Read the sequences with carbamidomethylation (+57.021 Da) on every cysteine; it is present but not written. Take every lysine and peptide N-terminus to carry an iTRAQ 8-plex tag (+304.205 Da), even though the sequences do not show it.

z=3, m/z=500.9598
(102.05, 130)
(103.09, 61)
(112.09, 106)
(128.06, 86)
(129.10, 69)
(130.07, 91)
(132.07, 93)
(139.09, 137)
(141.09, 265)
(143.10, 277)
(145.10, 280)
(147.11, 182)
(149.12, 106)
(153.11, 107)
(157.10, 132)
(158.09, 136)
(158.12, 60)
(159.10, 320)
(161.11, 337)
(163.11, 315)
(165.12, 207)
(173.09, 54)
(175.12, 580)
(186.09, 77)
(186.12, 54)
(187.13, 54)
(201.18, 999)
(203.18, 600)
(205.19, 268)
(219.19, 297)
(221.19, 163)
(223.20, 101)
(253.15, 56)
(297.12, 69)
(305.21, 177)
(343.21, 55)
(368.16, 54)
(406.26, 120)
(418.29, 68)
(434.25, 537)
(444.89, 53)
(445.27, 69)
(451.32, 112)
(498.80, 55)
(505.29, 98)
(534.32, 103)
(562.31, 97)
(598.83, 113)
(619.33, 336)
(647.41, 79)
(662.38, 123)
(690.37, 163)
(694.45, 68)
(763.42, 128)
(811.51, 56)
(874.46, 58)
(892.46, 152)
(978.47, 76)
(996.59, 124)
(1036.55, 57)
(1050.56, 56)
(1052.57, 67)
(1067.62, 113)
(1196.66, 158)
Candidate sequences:
#1 EAGGAFGKR (prob. 99%)
Chemical formula: C52[13C]14H109N19[15N]2O18
Monoisotopic mass: 1499.8670 Da
Mass error: -6.3 ppm
Share of listed intensity explained: 31%
Bond coverage: 6 of 8
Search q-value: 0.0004
Observed mass: 1499.858 Da
Order not fixed by the main ion series: F6-K8
Peak annotations:
ion	m/z
imm(E)	102.05
imm(R-NH3)	112.09
y1-NH3	158.09
y1	175.12
int AGG	186.09
cleaved tag	305.21
y4^2	406.26
b1	434.25
y7^2	498.80
b2	505.29
y8^2	534.32
b3	562.31
b4	619.33
y3-NH3	647.41
a5	662.38
b5	690.37
y4	811.51
y7	996.59
y8	1067.62

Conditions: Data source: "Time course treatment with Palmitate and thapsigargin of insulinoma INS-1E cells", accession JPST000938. Source organism: Rattus rattus. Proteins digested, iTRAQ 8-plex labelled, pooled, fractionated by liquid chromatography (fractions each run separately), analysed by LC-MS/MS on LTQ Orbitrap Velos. Digested with trypsin. Mass spectrometer LTQ Orbitrap Velos, fragmentation HCD.